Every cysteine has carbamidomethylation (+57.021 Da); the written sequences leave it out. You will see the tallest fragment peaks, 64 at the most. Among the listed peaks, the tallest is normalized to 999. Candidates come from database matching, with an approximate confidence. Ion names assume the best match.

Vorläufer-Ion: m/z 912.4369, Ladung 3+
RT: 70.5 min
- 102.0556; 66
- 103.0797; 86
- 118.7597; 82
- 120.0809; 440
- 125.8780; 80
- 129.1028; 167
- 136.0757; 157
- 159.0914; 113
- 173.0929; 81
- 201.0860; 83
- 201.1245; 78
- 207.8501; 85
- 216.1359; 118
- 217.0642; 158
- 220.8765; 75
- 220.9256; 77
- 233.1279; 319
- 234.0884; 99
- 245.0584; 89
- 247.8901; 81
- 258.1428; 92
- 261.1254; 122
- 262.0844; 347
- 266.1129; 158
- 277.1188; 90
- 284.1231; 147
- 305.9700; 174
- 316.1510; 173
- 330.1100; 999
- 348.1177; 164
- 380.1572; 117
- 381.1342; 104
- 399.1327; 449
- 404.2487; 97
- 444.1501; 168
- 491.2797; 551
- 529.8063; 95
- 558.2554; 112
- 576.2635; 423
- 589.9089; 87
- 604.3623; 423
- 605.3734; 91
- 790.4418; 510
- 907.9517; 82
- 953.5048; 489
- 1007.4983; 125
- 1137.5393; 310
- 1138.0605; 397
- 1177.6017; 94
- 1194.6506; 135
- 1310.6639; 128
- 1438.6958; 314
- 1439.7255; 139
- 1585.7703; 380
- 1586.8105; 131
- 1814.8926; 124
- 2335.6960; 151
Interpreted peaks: {"a1": 102.0556, "immonium F": 120.0809, "y1-H2O": 129.1028, "immonium Y": 136.0757, "immonium W": 159.0914, "a2": 173.0929, "b2": 201.0860, "int M[+15.9949]N-CO": 234.0884, "y2-H2O": 258.1428, "int M[+15.9949]N": 262.0844, "int FE": 277.1188, "b3-CH4SO": 284.1231, "int SLD": 316.1510, "b3-H2O": 330.1100, "b3": 348.1177, "y3": 404.2487, "b4-H2O": 444.1501, "y4": 491.2797, "int PYSLD": 576.2635, "y5": 604.3623, "y6": 790.4418, "y7": 953.5048, "y16++": 1007.4983, "y9": 1194.6506, "y12": 1585.7703}
Proposed peptides:
1. EAM[+15.9949]NPYSLDIFEDQLYWISKEK [secure]
Molecular formula: C125H183N27O40S; Precursor error: +1.9 ppm; Matched intensity: 58%; Cleavages seen: 10 of 21; Organism: Homo sapiens; Measured neutral mass: 2734.289 Da

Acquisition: The origin of the sample is Homo sapiens. Protease for the digest: trypsin. MS used: Q Exactive HF.